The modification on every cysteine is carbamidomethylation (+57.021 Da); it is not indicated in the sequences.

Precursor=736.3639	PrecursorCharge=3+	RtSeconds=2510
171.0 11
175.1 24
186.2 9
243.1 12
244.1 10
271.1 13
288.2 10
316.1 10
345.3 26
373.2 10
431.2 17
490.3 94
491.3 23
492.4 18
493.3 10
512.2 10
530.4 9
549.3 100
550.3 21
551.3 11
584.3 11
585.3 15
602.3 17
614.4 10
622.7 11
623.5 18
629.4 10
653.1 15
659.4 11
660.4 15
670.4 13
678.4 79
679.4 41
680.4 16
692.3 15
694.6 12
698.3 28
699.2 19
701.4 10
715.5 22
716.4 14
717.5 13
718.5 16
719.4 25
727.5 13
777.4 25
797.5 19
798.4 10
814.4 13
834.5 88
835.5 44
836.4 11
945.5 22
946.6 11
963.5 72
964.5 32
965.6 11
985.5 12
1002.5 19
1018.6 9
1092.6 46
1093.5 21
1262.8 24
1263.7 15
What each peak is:
m/z 175.1: y1
m/z 288.2: y2
m/z 345.3: y3
m/z 492.4: y4
m/z 549.3: y5
m/z 678.4: y6
m/z 777.4: y7
m/z 834.5: y8
m/z 963.5: y9
m/z 1092.6: y10
m/z 1262.8: y12
m/z 186.2: b2
m/z 602.3: b6
m/z 814.4: b8
m/z 945.5: b9
m/z 1002.5: b10
m/z 660.4: y6-H2O
m/z 584.3: b6-H2O
m/z 585.3: b6-NH3
m/z 698.3: b7-NH3
m/z 550.3: y5 13C
m/z 679.4: y6 13C
m/z 835.5: y8 13C
m/z 946.6: b9 13C
m/z 964.5: y9 13C
m/z 1093.5: y10 13C
m/z 1263.7: y12 13C
Peptide call: ANSSNQIVMGLEEGVEGFGLR (0.99)
Mods: none
Molecular formula: C93H151N27O33S
Share of listed intensity explained: 60%
Backbone bonds with an ion: 15 of 20
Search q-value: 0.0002

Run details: Experimental condition: organism: enrichment culture (Acetobacterium wieringae and Comamonas sp.); material: cells; medium: H2/bicarbonate minimal medium; treatment: isoprene; time: 10 days. Proteolysis: trypsin. Setup: Orbitrap Fusion Lumos, HCD. Fragment m/z values are accurate only to about 0.5.